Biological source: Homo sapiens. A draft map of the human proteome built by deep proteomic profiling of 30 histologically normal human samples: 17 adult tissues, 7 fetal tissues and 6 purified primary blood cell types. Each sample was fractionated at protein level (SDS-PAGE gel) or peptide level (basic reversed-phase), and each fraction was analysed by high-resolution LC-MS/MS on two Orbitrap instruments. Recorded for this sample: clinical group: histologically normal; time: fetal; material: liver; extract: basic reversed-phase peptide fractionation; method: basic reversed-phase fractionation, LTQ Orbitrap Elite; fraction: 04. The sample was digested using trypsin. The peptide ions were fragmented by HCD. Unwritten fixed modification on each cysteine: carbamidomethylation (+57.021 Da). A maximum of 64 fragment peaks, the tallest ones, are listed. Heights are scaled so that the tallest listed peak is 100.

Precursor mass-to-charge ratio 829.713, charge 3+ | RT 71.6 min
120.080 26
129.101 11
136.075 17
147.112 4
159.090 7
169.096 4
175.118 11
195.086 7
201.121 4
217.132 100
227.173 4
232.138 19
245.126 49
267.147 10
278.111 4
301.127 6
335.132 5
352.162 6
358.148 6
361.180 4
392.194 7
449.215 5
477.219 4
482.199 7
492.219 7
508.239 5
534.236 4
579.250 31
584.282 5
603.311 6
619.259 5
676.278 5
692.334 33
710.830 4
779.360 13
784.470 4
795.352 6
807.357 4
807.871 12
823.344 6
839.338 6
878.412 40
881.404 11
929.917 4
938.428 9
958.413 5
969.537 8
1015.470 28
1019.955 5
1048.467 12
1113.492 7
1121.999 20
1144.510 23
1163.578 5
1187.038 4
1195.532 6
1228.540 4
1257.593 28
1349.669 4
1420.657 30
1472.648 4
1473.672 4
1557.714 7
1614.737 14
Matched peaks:
  175.12 y1 +R
  232.14 y2 +G
  361.18 y3 +E
  492.22 y4 +M
  579.25 y5 +S
  692.33 y6 +L
  878.41 y7 +W
  1015.47 y8 +H
  508.24 y8²⁺
  1144.51 y9 +E
  1257.59 y10 +L
  1420.66 y11 +Y
  710.83 y11²⁺
  1557.71 y12 +H
  779.36 y12²⁺
  1614.74 y13 +G
  807.87 y13²⁺
  881.40 y14²⁺ +F
  938.43 y15²⁺ +N
  1019.96 y16²⁺ +Y
  1048.47 y17²⁺ +G
  1122.00 y18²⁺ +F
  1195.53 y19²⁺ +F
  245.13 b2 +PF
  392.19 b3 +F
  449.22 b4 +G
  534.24 b9²⁺
  1472.65 b12 +YLE
  929.92 y15-NH3²⁺
  1113.49 y18-NH3²⁺
  217.13 a2
  195.09 int. GH
  201.12 int. LS
  278.11 int. YN
  301.13 int. HY
  335.13 int. GYN
  352.16 int. FFG
  358.15 int. GHY
  482.20 int. FGYN
  120.08 imm F
  136.08 imm Y
  159.09 imm W
Peptide: PFFGYNFGHYLEHWLSMEGR (prob. 99%)
Modifications: none | Calculated mass: 2486.1266 Da | Protein match: Phosphoenolpyruvate carboxykinase [GTP], mitochondrial (PCK2, Q16822) | Residues: 502-521 | Residues the ladder does not order: none